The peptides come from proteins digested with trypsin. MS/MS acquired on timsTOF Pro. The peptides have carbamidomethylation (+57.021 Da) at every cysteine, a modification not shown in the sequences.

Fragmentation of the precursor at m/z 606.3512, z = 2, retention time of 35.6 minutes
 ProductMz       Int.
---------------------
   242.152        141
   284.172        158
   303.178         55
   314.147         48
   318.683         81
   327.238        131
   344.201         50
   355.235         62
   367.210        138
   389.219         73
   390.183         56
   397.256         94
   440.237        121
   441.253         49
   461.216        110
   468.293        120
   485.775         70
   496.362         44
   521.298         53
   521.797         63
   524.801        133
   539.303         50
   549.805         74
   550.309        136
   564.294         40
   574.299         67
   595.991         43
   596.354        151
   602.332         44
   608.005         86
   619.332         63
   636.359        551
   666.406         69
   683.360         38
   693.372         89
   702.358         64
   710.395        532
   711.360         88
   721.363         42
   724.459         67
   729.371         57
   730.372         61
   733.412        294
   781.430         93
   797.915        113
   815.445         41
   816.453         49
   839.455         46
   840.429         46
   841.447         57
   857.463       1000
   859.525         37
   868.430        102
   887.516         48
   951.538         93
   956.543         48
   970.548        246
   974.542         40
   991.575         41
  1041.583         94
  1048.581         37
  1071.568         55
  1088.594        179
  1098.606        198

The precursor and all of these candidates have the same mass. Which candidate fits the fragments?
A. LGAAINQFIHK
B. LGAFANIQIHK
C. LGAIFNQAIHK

LGAIFNQAIHK, listed as C. Matched b and y ions stand at 10 for A, 12 for B and 15 for C.

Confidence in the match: secure, 99%
Peak assignments: 284.172: y2, 397.256: y3, 468.293: y4, 596.354: y5, 710.395: y6, 857.463: y7, 970.548: y8, 485.775: y8 2+, 1041.583: y9, 521.298: y9 2+, 1098.606: y10, 549.805: y10 2+, 242.152: b3, 355.235: b4, 815.445: b8, 693.372: y6-NH3, 840.429: y7-NH3, 327.238: a4, 314.147: int(NQA), 389.219: int(GAIF), 461.216: int(FNQA), 521.797: y9 2+ 13C